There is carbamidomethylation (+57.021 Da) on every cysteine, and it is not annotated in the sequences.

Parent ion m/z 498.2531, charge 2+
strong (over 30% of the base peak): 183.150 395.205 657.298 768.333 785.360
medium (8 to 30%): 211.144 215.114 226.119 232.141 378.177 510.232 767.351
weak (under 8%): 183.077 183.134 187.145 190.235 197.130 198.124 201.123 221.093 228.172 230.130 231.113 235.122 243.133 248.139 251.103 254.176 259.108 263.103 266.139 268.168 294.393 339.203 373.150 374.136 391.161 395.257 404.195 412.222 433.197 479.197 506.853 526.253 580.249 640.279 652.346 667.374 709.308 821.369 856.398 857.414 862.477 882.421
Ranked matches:
1. [Delta:H(2)C(2)]-LAQFDYGR - fairly confident, 85%
Modified residues: an acetaldehyde adduct on the N-terminus
Calculated mass: 994.4872 Da
Error: +4.4 ppm
Intensity explained: 71%
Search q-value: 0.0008
Observed mass: 994.492 Da
Residues whose order the peaks leave open: G7-R8
Explained peaks: 395.21 y3, 183.15 a2, 785.36 y6, 657.30 y5, 768.33 y6-NH3, 510.23 y4, 211.14 b2, 215.11 y2-NH3, 767.35 y6-H2O, 378.18 y3-NH3, 232.14 y2, 339.20 b3, 856.40 y7, 221.09 YG internal, 640.28 y5-NH3, 263.10 FD internal, 391.16 QFD internal

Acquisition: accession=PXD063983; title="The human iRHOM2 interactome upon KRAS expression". Sample species: Homo sapiens. Experimental condition: material: cells (anti-HA immunoprecipitate); genotype: HA-iRhom2 wild type; treatment: KRAS G12V expression; medium: DMEM high glucose with 10% FBS; extract: anti-HA pull-down, on-bead tryptic digest. The digestion used trypsin. For these measurements the instrument was Q Exactive and fragmentation was done by HCD.